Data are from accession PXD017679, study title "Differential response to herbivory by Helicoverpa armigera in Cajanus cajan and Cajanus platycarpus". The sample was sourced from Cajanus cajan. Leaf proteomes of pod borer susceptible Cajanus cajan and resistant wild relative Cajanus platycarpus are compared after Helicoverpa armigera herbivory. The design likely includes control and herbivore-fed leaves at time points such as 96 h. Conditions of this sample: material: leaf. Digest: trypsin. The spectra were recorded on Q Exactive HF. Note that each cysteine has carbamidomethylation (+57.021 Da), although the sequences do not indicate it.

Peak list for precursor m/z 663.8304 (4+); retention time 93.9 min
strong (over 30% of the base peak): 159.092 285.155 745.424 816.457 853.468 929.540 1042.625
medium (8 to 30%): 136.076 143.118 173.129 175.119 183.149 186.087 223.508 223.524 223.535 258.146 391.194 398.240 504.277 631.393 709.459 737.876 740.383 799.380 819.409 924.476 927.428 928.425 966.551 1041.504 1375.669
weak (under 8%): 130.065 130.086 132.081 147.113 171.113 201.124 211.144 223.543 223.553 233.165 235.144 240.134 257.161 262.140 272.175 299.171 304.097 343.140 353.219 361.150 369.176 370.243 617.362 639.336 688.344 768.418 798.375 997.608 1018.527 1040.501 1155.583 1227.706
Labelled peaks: immonium W at 159.092, y_6 at 745.424, a_2 at 143.118, y_16++ at 924.476, y_14++ at 819.409, immonium Y at 136.076, y_12 at 1375.669, y_13++ at 737.876, b_3 at 258.146, b_2 at 171.113, b_4-H2O at 353.219, b_3-H2O at 240.134, internal MGD at 304.097, y_1 at 147.113, y_12++ at 688.344, y_9 at 1018.527, y_10 at 1155.583, y_1-NH3 at 130.086
First choice: GISIMGDMPIYVGYHSADVWANKK
Assignment confidence: 90%
Not ruled out: nothing close
Mods: none; Theoretical neutral mass: 2651.2876 Da; Bond coverage: 10 of 23; Taxon: Cajanus cajan; Precursor neutral mass: 2651.292 Da; Order not fixed by the main ion series: G1-I2, I4-M8, P9-I10, G13-Y14, S16-D18, V19-K23